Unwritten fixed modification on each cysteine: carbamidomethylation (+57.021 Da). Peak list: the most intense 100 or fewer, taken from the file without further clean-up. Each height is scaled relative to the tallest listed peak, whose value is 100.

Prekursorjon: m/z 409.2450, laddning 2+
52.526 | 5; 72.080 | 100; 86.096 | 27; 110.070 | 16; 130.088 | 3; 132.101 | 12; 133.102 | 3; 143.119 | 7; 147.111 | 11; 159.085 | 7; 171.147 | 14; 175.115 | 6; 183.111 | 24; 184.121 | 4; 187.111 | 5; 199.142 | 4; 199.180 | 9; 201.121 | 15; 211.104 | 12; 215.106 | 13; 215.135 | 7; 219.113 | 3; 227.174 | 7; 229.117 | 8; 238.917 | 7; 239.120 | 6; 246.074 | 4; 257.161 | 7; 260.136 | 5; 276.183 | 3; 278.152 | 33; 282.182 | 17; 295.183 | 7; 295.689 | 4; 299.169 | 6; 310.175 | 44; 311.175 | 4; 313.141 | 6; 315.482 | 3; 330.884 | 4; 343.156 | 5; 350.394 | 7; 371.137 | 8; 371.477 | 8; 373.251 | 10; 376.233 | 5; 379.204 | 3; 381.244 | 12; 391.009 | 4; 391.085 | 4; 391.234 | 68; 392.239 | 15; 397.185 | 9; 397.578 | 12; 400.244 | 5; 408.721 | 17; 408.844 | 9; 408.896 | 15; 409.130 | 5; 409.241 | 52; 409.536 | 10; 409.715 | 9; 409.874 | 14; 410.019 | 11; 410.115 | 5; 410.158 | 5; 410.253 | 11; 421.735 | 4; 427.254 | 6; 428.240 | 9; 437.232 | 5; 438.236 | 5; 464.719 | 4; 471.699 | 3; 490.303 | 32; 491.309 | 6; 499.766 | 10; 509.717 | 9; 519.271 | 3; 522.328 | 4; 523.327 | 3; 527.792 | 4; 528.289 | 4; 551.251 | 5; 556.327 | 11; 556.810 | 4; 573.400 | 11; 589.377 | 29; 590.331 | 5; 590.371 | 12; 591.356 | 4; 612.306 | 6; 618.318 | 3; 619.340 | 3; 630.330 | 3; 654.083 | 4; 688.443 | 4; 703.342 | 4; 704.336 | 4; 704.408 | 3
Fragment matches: 147.111 [y1]; 278.152 [y2]; 391.234 [y3]; 490.303 [y4]; 589.377 [y5]; 688.443 [y6]; 229.117 [b2]; 427.254 [b4]; 130.088 [y1-NH3]; 211.104 [b2-H2O]; 310.175 [b3-H2O]; 522.328 [b5-H2O]; 201.121 [a2]; 400.244 [precursor-H2O^2+]; 171.147 [int VV-CO]; 199.142 [int VV]; 72.080 [immonium V]; 86.096 [immonium L/I]; 311.175 [b3-H2O iso1]; 392.239 [y3 iso1]; 491.309 [y4 iso1]
Peptide: EVVVLMK
Certainty: 99%
Mods: none
Molecular formula: C37H68N8O10S
Monoisotopic mass: 816.4779 Da
Matched intensity: 42%
Neutral mass: 816.475 Da

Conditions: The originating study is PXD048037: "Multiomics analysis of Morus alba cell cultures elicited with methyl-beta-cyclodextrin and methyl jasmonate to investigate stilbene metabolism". Taxonomy: Morus alba. The proteins were cleaved with trypsin. MS/MS on 6550 iFunnel Q-TOF LC/MS, fragmentation by CID.